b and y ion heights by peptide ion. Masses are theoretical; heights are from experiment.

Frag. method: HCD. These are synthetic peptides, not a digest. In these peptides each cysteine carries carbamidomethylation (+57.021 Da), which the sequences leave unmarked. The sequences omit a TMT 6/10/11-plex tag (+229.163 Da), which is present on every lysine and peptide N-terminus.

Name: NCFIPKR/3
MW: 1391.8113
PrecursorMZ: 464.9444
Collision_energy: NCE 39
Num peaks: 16
175.12 75 y1
266.69 1 y2^2
315.22 28 y3^2
344.21 23 b1
371.76 7 y4^2
445.29 9 y5^2
504.24 100 b2
525.31 20 y6^2
532.38 2 y2
609.86 37 b6^2
629.43 19 y3
651.31 67 b3
742.51 3 y4
764.40 23 b4
889.58 2 y5
1049.61 2 y6

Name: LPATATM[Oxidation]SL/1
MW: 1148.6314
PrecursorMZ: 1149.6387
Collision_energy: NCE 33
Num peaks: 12
343.25 100 b1
366.17 4 y3
440.31 8 b2
467.22 6 y4
511.34 25 b3
538.25 3 y5
612.39 34 b4
683.43 35 b5
784.48 37 b6
807.39 29 y8
931.51 8 b7
1018.54 4 b8

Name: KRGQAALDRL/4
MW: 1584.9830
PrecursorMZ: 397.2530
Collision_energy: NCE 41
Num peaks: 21
132.10 8 y1
248.51 11 b2^3
267.52 4 b3^3
288.20 60 y2
294.22 13 b1^2
310.21 11 b4^3
333.89 14 b5^3
357.57 25 b6^3
395.26 9 b7^3
400.78 100 b3^2
403.23 97 y3
433.60 34 b8^3
464.81 10 b4^2
500.33 24 b5^2
516.31 43 y4
535.85 28 b6^2
587.35 27 y5
592.39 3 b7^2
649.90 4 b8^2
658.39 14 y6
843.47 5 y8

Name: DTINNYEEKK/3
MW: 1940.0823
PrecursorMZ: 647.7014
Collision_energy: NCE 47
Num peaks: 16
345.20 100 b1
367.27 7 y2^2
376.28 51 y1
431.79 9 y3^2
446.24 91 b2
559.33 28 b3
577.84 3 y5^2
634.87 4 y6^2
673.37 40 b4
691.89 6 y7^2
733.53 6 y2
787.41 25 b5
950.48 11 b6
991.62 5 y4
1079.52 10 b7
1208.56 7 b8

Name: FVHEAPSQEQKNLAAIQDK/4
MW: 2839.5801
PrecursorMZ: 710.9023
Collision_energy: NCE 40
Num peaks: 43
246.15 2 y2^2
307.19 73 b3^2
371.71 77 b4^2
376.28 86 y1
377.24 36 b1
407.23 56 b5^2
455.75 8 b6^2
476.31 100 b2
491.30 47 y2
499.27 7 b7^2
563.30 4 b8^2
580.65 6 b11^3
613.37 53 b3
618.67 10 b12^3
619.36 68 y3
627.82 7 b9^2
644.37 1 y13^3
680.04 1 b14^3
691.85 2 b10^2
729.96 5 y9^2
732.45 25 y4
741.42 4 b16^3
742.41 67 b4
743.41 26 y16^3
793.99 7 y10^2
803.48 31 y5
813.45 56 b5
858.51 7 y11^2
870.48 4 b11^2
874.52 20 y6
910.50 3 b6
922.54 3 y12^2
927.50 15 b12^2
966.05 5 y13^2
984.04 3 b13^2
987.60 6 y7
1014.58 13 y14^2
1019.56 5 b14^2
1050.10 2 y15^2
1055.08 3 b15^2
1101.65 5 y8
1111.62 3 b16^2
1254.63 2 b9

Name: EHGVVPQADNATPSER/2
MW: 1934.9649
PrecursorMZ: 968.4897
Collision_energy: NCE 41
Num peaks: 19
175.12 45 y1
304.16 3 y2
359.21 71 b1
488.25 35 y4
496.27 34 b2
553.29 100 b3
589.29 8 y5
652.36 93 b4
660.33 8 y6
751.43 45 b5
774.37 66 y7
889.40 7 y8
960.44 7 y9
1088.50 3 y10
1162.61 3 b9
1185.55 47 y11
1284.62 9 y12
1440.71 12 y14
1577.77 6 y15

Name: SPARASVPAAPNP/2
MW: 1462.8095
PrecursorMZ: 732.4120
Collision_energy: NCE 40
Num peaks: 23
116.07 33 y1
230.11 34 y2
317.20 29 b1
327.17 53 y3
398.20 7 y4
400.23 10 b6^2
449.77 17 b7^2
485.29 4 b3
498.30 35 b8^2
533.81 100 b9^2
566.29 6 y6
569.33 88 b10^2
617.86 26 b11^2
641.39 7 b4
674.88 40 b12^2
712.43 3 b5
799.46 11 b6
898.53 19 b7
995.58 3 b8
1066.62 38 b9
1137.66 62 b10
1147.62 12 y12
1348.75 5 b12

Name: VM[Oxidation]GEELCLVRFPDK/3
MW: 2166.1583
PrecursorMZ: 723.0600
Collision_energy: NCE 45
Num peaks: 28
294.68 5 y3^2
329.24 38 b1
376.28 100 y1
446.27 3 y5^2
476.27 3 b2
491.30 13 y2
495.80 2 y6^2
533.30 2 b3
552.34 6 y7^2
588.36 64 y3
632.36 3 y8^2
662.34 6 b4
688.90 8 y9^2
735.42 30 y4
753.42 5 y10^2
791.38 15 b5
817.94 2 y11^2
846.45 7 y12^2
891.52 3 y5
904.46 8 b6
990.59 3 y6
1064.50 5 b7
1103.68 3 y7
1177.58 1 b8
1263.71 4 y8
1376.79 1 y9
1691.90 1 y12
1791.90 4 b13

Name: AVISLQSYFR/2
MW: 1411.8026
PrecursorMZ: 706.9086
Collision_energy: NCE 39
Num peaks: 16
175.12 68 y1
301.21 100 b1
322.19 11 y2
400.28 83 b2
485.25 10 y3
513.36 56 b3
572.28 13 y4
600.39 89 b4
700.34 10 y5
713.48 38 b5
841.53 29 b6
900.46 31 y7
928.57 20 b7
1013.54 36 y8
1091.63 2 b8
1112.61 33 y9

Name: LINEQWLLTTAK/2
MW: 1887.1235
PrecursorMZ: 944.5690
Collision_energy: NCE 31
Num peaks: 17
343.25 100 b1
376.28 71 y1
447.31 47 y2
456.34 84 b2
548.36 58 y3
570.38 31 b3
649.41 88 y4
699.42 66 b4
762.49 78 y5
827.48 68 b5
875.58 51 y6
1013.56 43 b6
1061.66 26 y7
1126.65 40 b7
1189.71 20 y8
1239.73 22 b8
1432.80 14 y10

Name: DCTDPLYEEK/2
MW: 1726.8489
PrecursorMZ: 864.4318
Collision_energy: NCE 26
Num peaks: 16
345.20 9 b1
376.28 13 y1
505.23 4 b2
505.32 11 y2
606.28 5 b3
634.36 8 y3
721.30 100 b4
797.42 7 y4
910.51 1 y5
931.44 6 b6
1007.56 77 y6
1094.50 4 b7
1122.59 4 y7
1223.55 7 b8
1352.59 5 b9
1383.67 4 y9

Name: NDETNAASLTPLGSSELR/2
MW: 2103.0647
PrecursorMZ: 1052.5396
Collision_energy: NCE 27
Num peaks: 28
175.12 36 y1
288.20 57 y2
344.21 28 b1
417.25 4 y3
459.24 100 b2
504.28 9 y4
588.28 43 b3
591.31 6 y5
648.33 19 y6
689.33 19 b4
761.42 2 y7
803.37 23 b5
858.47 81 y8
874.41 34 b6
945.45 38 b7
959.52 32 y9
1032.48 19 b8
1072.60 13 y10
1145.56 21 b9
1159.63 23 y11
1230.67 17 y12
1246.61 38 b10
1301.71 6 y13
1415.75 6 y14
1456.75 2 b12
1516.80 9 y15
1645.84 9 y16
1816.88 2 b16

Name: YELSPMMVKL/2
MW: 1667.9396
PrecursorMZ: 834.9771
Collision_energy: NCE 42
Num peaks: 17
393.23 40 b1
489.36 52 y2
522.28 100 b2
588.43 20 y3
635.36 42 b3
719.47 13 y4
722.39 50 b4
769.43 4 b9^2
819.45 4 b5
850.51 5 y5
947.56 31 y6
950.49 24 b6
1034.59 11 y7
1081.53 14 b7
1147.68 5 y8
1180.59 8 b8
1276.72 3 y9

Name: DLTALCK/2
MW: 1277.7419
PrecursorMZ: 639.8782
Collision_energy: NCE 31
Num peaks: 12
345.20 100 b1
376.28 36 y1
458.28 59 b2
536.31 82 y2
559.33 77 b3
630.37 76 b4
649.39 69 y3
720.43 77 y4
743.45 61 b5
821.48 86 y5
903.48 28 b6
934.56 76 y6